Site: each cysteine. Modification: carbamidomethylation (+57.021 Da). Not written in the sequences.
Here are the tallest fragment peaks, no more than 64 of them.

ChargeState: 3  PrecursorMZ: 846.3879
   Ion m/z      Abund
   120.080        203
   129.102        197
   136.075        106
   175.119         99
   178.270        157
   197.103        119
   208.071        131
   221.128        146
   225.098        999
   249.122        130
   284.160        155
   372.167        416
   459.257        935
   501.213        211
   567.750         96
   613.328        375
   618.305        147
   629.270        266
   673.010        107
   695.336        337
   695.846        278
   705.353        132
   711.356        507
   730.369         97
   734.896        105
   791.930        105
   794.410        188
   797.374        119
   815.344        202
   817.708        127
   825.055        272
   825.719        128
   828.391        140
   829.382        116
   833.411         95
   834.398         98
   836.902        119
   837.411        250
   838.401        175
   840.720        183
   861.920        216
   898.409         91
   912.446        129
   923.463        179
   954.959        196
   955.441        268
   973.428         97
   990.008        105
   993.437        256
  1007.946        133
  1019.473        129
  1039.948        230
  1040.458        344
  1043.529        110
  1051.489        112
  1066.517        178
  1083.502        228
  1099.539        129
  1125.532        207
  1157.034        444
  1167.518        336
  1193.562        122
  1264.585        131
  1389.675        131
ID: SHFEQWGTLTDCVVM[Oxidation]RDPNTK [very likely, 90%]
Mods: oxidation on M15 | Formula: C108H165N31O36S2 | Share of listed intensity explained: 46% | Bond coverage: 9 of 20 | Stretches of unproven order: S1-H2, L9-D11, C12-D17, P18-K21
Fragment annotation: 120.08 (imm. F), 129.10 (y1-H2O), 197.10 (a2), 221.13 (y4-H2O++), 225.10 (b2), 372.17 (b3), 459.26 (y4), 501.21 (b4), 618.31 (y10++), 629.27 (b5), 815.34 (b6), 825.06 (precursor-CH4SO+++), 833.41 (y14++), 840.72 (precursor-NH3+++), 861.92 (y15++), 954.96 (y16++), 973.43 (b8), 1039.95 (b17++), 1040.46 (b17++ isotope), 1083.50 (y18++), 1157.03 (y19++)

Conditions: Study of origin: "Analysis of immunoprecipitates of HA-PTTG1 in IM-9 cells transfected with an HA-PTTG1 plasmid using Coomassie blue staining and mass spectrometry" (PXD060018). Organism(s): Homo sapiens. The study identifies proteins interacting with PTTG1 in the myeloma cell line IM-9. Sample details: strain: IM-9; material: cells; genotype: overexpression of HA-PTTG1; treatment: anti-HA immunoprecipitation (bait HA-PTTG1); extract: anti-HA agarose immunoprecipitate, SDS-PAGE gel bands. Enzymatic digestion was performed using trypsin. The peptide ions were fragmented by HCD; the mass spectrometer was LTQ Orbitrap.